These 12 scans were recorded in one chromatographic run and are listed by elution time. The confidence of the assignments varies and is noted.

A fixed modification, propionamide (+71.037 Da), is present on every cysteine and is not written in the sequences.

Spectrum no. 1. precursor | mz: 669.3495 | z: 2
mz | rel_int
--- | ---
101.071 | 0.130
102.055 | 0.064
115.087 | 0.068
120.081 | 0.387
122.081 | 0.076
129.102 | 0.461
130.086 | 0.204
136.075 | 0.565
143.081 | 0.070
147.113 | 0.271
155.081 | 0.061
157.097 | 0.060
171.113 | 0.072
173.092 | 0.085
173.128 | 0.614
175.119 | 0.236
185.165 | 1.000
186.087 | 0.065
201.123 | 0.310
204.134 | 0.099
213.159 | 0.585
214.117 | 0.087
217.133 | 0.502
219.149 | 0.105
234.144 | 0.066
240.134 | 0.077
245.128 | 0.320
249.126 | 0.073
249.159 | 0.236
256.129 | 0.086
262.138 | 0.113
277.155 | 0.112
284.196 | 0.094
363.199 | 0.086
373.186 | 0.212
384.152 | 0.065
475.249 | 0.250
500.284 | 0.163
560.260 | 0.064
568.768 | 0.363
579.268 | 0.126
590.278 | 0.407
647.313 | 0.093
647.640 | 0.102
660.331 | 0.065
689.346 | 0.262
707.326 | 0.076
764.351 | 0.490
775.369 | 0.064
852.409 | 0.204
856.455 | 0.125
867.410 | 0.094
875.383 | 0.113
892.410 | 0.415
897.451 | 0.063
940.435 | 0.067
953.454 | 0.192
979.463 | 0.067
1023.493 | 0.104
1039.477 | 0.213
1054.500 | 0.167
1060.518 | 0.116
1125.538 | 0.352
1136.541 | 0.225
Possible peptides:
1) LVATTYVN[+0.9840]NVDK | 98%
Calculated mass: 1336.6874 Da; Mass error: -2.2 ppm; Explained intensity: 40%; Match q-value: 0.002
Fragment annotation: 147.113 y1, 262.138 y2, 475.249 y4, 590.278 y5, 689.346 y6, 852.409 y7, 953.454 y8, 1054.500 y9, 1125.538 y10, 213.159 b2, 284.196 b3, 129.102 y1-H2O, 130.086 y1-NH3, 185.165 a2, 136.075 Imm-Y

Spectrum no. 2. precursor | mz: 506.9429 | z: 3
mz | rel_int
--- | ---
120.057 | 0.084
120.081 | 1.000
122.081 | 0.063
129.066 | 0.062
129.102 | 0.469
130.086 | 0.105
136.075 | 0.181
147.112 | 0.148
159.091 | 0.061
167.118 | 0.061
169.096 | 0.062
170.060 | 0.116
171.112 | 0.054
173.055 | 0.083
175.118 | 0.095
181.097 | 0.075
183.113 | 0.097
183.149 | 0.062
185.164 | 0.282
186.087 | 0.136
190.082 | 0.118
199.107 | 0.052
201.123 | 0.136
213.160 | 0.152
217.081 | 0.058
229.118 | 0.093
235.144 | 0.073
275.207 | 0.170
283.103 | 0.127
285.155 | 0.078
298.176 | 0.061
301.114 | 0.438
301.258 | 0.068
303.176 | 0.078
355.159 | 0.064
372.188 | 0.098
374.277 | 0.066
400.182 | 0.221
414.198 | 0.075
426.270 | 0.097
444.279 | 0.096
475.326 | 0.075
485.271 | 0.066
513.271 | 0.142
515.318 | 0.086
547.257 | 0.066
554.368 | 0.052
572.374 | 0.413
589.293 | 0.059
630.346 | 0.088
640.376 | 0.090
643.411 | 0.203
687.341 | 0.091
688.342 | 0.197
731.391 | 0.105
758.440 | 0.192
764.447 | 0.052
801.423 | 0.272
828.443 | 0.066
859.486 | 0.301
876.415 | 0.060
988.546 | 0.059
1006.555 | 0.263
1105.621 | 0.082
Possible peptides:
1) LN[+0.9840]GQVFTDAPTVKK | 98%
Calculated mass: 1517.8090 Da; Mass error: -1.4 ppm; Explained intensity: 63%
Fragment annotation: 147.112 y1, 275.207 y2, 374.277 y3, 475.326 y4, 572.374 y5, 643.411 y6, 758.440 y7, 859.486 y8, 1006.555 y9, 1105.621 y10, 229.118 b2, 414.198 b4, 513.271 b5, 876.415 b8, 129.102 y1-H2O, 130.086 y1-NH3, 554.368 y5-H2O, 988.546 y9-H2O, 201.123 a2, 485.271 a5, 169.096 int. AP, 171.112 int. PT-CO, 173.055 int. N[+0.9840]G, 181.097 int. PT-H2O, 186.087 int. GQ, 199.107 int. PT, 217.081 int. TD, 285.155 int. GQV, 298.176 int. PTV, 301.114 int. N[+0.9840]GQ, 400.182 int. N[+0.9840]GQV, 426.270 int. PTVK, 120.081 Imm-F

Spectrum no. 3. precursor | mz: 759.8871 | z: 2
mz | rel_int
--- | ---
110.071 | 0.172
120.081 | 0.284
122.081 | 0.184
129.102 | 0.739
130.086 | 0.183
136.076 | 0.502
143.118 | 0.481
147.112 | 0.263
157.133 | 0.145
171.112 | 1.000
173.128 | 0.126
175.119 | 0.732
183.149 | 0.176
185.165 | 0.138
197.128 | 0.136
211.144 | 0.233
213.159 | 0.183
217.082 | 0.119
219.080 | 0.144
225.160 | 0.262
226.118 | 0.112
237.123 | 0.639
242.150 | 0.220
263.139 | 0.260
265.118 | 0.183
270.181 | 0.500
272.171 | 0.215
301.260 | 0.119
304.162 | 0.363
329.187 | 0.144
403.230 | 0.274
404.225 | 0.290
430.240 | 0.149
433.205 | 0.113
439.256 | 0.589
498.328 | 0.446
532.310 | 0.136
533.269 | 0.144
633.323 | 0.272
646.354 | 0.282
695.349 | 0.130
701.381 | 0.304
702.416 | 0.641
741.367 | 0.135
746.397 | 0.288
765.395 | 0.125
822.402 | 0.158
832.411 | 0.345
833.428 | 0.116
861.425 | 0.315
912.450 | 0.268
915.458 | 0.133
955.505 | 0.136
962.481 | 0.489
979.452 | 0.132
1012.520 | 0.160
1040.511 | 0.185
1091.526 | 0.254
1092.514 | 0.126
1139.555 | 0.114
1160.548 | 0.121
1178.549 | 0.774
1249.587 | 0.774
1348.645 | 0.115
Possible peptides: unidentified

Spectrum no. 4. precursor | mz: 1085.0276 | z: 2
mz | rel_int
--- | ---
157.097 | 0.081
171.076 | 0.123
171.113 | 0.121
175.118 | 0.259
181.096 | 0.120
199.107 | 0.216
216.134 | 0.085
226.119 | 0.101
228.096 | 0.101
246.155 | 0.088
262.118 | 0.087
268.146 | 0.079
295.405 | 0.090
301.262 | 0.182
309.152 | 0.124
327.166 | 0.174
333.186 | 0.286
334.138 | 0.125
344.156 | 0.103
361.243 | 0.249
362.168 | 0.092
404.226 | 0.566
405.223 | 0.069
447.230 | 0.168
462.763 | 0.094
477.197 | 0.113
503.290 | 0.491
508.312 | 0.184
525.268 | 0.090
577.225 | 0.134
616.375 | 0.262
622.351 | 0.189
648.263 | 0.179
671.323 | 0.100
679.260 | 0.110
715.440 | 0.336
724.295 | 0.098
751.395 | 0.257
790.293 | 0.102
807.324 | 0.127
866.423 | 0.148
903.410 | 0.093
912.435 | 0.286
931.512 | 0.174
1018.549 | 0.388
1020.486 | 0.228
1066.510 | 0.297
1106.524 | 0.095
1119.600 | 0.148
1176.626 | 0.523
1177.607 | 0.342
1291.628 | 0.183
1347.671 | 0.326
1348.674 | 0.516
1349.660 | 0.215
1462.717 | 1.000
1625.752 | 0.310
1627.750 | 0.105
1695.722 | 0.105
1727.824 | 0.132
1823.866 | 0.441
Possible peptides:
1) VGSTPTYNGN[+0.9840]GTSTDVIVASAR via the M+1 peak | 85%
Calculated mass: 2167.0393 Da; Explained intensity: 60%
Fragment annotation: 175.118 y1, 246.155 y2, 333.186 y3, 404.226 y4, 503.290 y5, 616.375 y6, 715.440 y7, 931.512 y9, 1018.549 y10, 1119.600 y11, 1176.626 y12, 1291.628 y13, 1348.674 y14, 1462.717 y15, 1625.752 y16, 1823.866 y18, 912.435 y18(2+), 157.097 b2, 226.119 b3-H2O, 327.166 b4-H2O, 525.268 b6-H2O, 216.134 a3, 171.113 int. VA, 181.096 int. TP-H2O, 199.107 int. TP, 344.156 int. PTY-H2O, 362.168 int. PTY, 648.263 int. PTYNGN[+0.9840]

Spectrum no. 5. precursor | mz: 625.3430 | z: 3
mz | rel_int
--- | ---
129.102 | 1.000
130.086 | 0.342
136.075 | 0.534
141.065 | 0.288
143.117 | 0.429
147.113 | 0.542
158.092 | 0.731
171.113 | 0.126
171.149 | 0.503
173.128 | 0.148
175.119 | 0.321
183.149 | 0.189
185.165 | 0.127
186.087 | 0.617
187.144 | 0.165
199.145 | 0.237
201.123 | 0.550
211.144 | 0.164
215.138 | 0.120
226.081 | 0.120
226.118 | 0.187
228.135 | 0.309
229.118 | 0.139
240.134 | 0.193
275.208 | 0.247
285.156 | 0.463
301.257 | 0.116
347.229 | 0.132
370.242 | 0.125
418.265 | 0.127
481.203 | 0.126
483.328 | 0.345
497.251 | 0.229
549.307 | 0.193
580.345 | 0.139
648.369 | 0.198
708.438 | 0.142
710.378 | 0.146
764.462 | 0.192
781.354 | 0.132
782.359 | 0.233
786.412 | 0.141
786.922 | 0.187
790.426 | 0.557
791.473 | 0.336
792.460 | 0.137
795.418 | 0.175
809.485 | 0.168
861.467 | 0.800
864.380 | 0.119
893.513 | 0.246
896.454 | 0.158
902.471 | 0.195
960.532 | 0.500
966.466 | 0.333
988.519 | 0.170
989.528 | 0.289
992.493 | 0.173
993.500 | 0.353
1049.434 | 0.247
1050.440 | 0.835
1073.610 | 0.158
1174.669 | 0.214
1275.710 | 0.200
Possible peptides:
1) LNK[+14.0157]IPGATVGNM[+15.9949]VMATVK | 90%
Calculated mass: 1873.0165 Da; Mass error: -5.0 ppm; Explained intensity: 31%; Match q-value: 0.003
Fragment annotation: 147.113 y1, 347.229 y3, 418.265 y4, 549.307 y5, 648.369 y6, 795.418 y7, 966.466 y9, 228.135 b2, 370.242 b3, 483.328 b4, 708.438 b7, 809.485 b8, 129.102 y1-H2O, 130.086 y1-NH3, 201.123 y4-NH3(2+), 902.471 y9-CH4SO, 791.473 b8-H2O, 792.460 b8-NH3, 226.118 int. PGA

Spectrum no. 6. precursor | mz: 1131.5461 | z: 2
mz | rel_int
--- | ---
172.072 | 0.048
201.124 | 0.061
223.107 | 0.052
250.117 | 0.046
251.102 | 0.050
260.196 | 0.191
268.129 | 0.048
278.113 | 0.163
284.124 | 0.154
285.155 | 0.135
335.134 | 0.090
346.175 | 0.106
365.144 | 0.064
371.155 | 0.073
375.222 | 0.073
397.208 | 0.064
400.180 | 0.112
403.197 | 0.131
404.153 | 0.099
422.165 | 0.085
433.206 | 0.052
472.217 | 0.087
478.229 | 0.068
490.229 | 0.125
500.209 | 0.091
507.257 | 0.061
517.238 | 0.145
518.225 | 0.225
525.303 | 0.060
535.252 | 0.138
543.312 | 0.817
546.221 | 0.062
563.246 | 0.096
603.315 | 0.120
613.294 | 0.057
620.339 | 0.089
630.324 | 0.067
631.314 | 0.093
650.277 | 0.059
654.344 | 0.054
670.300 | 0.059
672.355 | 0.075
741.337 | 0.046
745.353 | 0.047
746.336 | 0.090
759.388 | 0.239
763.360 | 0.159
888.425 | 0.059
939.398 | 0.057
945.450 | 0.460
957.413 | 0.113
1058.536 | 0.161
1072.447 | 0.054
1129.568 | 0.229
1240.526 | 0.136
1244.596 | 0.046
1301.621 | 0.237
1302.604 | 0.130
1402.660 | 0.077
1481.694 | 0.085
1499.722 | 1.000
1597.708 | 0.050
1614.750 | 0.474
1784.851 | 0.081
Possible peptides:
1) LSYNGIDPTGN[-17.0265]ALAESETADLK | 65%
Fragment annotation: 260.196 y2, 375.222 y3, 1244.596 y12, 1301.621 y13, 1402.660 y14, 1614.750 y16, 1784.851 y18, 201.124 b2, 478.229 b4, 535.252 b5, 763.360 b7, 945.450 y9-H2O, 1058.536 y10-H2O, 1129.568 y11-H2O, 1597.708 y16-NH3, 346.175 b3-H2O, 517.238 b5-H2O, 518.225 b5-NH3, 630.324 b6-H2O, 631.314 b6-NH3, 745.353 b7-H2O, 746.336 b7-NH3, 1481.694 b15-H2O, 507.257 a5, 172.072 int. NG, 223.107 int. SY-CO, 250.117 int. YN-CO, 251.102 int. SY, 278.113 int. YN, 285.155 int. NGI, 335.134 int. YNG, 365.144 int. SYN, 371.155 int. DPTG, 400.180 int. NGID, 422.165 int. SYNG

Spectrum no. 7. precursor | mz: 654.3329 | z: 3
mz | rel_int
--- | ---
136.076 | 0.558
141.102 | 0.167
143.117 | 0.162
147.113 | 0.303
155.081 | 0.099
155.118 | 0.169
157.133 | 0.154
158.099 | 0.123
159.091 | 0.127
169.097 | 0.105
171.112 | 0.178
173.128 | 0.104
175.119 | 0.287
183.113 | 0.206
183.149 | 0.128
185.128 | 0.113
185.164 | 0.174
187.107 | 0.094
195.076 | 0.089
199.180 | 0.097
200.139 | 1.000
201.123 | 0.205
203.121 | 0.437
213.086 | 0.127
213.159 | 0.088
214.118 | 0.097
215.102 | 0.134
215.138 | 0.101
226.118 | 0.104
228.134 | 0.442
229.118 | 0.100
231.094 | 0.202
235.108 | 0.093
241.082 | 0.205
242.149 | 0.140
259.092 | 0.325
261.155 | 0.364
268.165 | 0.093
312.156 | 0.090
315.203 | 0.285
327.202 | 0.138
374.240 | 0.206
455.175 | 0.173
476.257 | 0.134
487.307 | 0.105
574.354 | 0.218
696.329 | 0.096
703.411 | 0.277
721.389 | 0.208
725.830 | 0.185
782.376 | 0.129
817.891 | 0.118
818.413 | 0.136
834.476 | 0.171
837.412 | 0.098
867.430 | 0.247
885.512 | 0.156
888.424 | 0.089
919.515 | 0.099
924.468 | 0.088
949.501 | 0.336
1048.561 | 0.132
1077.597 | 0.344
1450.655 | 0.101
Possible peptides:
1) NIVAIGAGYVDGLGYGGNTK, carrying a sodium ion in place of a proton (+21.982 Da) at an undetermined site | 35%
Fragment annotation: 147.113 y1, 696.329 y7, 1450.655 y15, 725.830 y15(2+), 782.376 y16(2+), 817.891 y17(2+), 867.430 y18(2+), 228.134 b2, 327.202 b3, 200.139 a2, 242.149 int. AIG, 136.076 Imm-Y

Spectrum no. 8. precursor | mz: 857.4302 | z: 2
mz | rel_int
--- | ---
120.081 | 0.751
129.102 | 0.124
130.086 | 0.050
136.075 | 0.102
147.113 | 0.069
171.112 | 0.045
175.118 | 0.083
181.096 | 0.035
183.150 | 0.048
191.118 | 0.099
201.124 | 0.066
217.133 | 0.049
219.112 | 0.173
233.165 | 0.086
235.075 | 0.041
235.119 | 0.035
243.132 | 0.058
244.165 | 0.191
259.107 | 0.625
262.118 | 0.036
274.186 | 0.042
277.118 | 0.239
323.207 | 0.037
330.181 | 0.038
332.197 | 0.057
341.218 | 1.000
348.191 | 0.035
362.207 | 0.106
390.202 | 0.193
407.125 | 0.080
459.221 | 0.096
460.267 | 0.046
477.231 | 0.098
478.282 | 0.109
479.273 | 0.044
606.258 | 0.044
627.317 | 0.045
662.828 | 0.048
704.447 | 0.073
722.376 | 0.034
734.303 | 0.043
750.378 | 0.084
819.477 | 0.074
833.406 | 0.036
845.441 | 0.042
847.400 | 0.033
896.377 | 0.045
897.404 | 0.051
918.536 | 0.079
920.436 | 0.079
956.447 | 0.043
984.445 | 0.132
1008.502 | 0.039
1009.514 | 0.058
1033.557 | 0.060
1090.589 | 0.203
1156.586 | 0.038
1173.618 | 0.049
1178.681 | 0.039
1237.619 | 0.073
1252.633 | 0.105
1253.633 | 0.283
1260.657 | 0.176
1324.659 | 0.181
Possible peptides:
1) AFLEPFYN[+0.9840]TVQEVR | 30%
2) AFLEPFYNTVQ[+0.9840]EVR | 10%
Same sequence; the site is what is uncertain.
Fragment annotation under the best match: 175.118 y1, 274.186 y2, 1009.514 y8, 1156.586 y9, 1253.633 y10, 627.317 y10(2+), 219.112 b2, 332.197 b3, 191.118 a2, 390.202 int. FLE, 120.081 Imm-F, 136.075 Imm-Y

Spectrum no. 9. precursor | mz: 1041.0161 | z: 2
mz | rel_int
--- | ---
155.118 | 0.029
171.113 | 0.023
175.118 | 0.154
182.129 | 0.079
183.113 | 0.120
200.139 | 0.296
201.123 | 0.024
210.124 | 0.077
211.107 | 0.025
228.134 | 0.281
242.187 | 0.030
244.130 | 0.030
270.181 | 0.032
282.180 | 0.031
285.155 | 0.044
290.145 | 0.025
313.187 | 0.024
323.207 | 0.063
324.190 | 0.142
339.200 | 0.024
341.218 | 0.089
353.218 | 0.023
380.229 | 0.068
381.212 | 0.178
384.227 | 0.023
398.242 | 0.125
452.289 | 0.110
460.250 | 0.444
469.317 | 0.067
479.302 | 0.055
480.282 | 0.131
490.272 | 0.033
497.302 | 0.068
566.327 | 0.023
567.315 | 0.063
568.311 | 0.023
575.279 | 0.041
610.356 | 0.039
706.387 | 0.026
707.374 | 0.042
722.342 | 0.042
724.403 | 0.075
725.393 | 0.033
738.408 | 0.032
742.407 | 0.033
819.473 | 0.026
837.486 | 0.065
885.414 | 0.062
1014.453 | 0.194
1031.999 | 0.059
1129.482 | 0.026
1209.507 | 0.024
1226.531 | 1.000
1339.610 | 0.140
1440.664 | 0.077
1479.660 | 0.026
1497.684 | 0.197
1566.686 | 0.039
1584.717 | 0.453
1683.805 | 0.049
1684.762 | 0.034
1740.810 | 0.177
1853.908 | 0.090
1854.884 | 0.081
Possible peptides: none found

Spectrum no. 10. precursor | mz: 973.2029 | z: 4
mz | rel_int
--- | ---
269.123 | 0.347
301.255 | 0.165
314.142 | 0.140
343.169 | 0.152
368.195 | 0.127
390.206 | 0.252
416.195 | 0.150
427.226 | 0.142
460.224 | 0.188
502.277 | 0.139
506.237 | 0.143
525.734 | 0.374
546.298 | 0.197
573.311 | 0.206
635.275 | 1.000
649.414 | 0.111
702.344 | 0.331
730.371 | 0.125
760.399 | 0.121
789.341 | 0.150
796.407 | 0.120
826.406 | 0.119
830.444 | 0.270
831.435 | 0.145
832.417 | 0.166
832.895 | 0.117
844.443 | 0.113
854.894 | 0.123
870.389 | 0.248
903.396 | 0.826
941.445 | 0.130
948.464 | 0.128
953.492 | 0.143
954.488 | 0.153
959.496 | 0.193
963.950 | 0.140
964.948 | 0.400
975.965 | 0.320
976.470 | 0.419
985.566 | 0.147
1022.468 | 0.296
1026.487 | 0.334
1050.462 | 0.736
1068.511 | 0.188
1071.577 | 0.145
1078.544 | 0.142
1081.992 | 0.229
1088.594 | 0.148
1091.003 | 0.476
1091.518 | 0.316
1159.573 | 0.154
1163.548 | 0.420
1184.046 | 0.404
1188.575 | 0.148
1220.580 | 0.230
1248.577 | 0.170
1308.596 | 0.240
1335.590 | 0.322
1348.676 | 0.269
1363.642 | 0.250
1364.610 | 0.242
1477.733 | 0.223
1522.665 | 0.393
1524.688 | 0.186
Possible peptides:
1) RADYEPGNFLGSSQWETGETWENYQLKELNNGR via the M+1 peak | 99%
Calculated mass: 3887.7776 Da; Explained intensity: 61%; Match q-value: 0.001
Fragment annotation: 460.224 y4, 573.311 y5, 702.344 y6, 830.444 y7, 1071.577 y9, 1348.676 y11, 1477.733 y12, 832.417 y13(2+), 975.965 y16(2+), 1026.487 y17(2+), 1091.003 y18(2+), 1184.046 y19(2+), 1363.642 y23(2+), 343.169 b3, 506.237 b4, 635.275 b5, 789.341 b7, 903.396 b8, 1050.462 b9, 525.734 b9(2+), 1163.548 b10, 1220.580 b11, 1522.665 b14, 854.894 b15(2+), 730.371 y12-H2O(2+), 1081.992 y18-H2O(2+), 1022.468 a9, 269.123 int. PGN, 976.470 y16(2+) M+1

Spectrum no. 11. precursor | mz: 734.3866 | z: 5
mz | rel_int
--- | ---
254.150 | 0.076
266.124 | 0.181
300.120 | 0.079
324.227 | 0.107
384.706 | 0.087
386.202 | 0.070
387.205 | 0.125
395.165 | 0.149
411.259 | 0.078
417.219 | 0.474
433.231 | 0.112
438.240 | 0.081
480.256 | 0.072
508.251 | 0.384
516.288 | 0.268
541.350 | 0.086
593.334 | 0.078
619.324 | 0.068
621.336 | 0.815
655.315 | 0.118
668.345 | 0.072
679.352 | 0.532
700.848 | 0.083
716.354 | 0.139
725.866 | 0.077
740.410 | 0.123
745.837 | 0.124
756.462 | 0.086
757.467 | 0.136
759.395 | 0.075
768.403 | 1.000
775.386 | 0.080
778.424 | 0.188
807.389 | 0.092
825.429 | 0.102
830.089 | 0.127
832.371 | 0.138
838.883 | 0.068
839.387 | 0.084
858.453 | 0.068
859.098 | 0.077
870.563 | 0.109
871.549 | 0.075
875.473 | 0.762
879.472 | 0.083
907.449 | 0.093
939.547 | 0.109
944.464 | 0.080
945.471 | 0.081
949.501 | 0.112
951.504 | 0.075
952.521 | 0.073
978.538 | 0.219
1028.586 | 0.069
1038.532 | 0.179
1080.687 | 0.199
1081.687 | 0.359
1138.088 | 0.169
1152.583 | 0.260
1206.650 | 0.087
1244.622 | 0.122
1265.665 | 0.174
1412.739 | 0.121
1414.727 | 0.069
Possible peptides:
1) HQEIIFPILSPDPATNKDVHFLNYPVYVGANR via the M+3 peak | 98%
Calculated mass: 3663.8838 Da; Explained intensity: 63%
Fragment annotation: 417.219 y4, 516.288 y5, 679.352 y6, 778.424 y7, 875.473 y8, 438.240 y8(2+), 1038.532 y9, 1152.583 y10, 1265.665 y11, 1412.739 y12, 1138.088 y20(2+), 266.124 b2, 395.165 b3, 508.251 b4, 621.336 b5, 768.403 b6, 384.706 b6(2+), 433.231 b7(2+), 978.538 b8, 951.504 b17(2+), 858.453 y8-NH3, 480.256 a4, 740.410 a6, 300.120 int. SPD, 324.227 int. PIL, 411.259 int. PILS

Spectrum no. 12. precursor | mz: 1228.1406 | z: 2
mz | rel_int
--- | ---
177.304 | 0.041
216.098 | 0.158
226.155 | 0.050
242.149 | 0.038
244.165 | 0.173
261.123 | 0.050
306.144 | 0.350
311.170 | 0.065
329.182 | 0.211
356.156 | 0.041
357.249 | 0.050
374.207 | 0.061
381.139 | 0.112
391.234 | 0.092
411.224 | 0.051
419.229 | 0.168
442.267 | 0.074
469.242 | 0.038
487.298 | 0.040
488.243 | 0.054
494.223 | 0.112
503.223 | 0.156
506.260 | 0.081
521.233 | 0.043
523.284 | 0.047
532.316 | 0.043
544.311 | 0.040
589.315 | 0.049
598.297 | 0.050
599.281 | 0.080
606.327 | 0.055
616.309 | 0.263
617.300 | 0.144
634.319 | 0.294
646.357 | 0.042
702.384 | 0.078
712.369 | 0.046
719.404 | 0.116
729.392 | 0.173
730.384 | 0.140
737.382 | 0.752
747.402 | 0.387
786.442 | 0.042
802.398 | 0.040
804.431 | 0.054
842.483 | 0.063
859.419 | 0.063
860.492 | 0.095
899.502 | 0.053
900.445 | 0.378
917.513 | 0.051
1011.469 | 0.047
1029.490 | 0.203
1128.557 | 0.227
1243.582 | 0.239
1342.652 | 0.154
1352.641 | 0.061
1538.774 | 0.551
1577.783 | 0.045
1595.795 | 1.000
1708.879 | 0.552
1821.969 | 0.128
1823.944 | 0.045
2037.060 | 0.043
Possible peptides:
1) TGFISQIIGPVVDVEYPN[-17.0265]GELPK | 70%
Fragment annotation: 244.165 y2, 357.249 y3, 737.382 y7, 900.445 y8, 1029.490 y9, 1128.557 y10, 1243.582 y11, 1342.652 y12, 1538.774 y14, 1595.795 y15, 1708.879 y16, 1821.969 y17, 2037.060 y19, 306.144 b3, 419.229 b4, 506.260 b5, 634.319 b6, 747.402 b7, 860.492 b8, 917.513 b9, 226.155 y2-H2O, 1011.469 y9-H2O, 1577.783 y15-H2O, 616.309 b6-H2O, 729.392 b7-H2O, 730.384 b7-NH3, 842.483 b8-H2O, 899.502 b9-H2O, 391.234 a4, 606.327 a6, 719.404 a7, 216.098 int. SQ, 242.149 int. QI, 261.123 int. YP, 311.170 int. ISQ-H2O, 329.182 int. ISQ, 381.139 int. PN[-17.0265]GE, 411.224 int. PVVD, 442.267 int. ISQI, 494.223 int. PN[-17.0265]GEL

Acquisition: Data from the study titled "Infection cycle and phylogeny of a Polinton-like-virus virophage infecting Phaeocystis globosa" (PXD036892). Digestion of the proteins employed trypsin. Method used for fragmentation: HCD.